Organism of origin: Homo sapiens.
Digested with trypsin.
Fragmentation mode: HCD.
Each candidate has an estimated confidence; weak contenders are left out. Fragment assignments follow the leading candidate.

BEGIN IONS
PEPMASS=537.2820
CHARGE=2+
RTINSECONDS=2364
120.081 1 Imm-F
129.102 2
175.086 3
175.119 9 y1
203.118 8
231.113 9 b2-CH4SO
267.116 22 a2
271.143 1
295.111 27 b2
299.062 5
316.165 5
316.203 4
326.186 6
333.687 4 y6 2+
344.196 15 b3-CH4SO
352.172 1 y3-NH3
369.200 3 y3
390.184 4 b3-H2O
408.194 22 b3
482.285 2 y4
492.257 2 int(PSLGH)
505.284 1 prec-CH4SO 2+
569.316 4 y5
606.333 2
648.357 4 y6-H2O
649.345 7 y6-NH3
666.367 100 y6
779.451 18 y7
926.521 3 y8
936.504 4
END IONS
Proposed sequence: M(ox)FLPSLGHR
Probability correct: 99%
PTMs: oxidation on M1
Formula: C48H76N14O12S
Precursor error: +0.6 ppm
Cleavages seen: 7 of 8
Observed mass: 1072.549 Da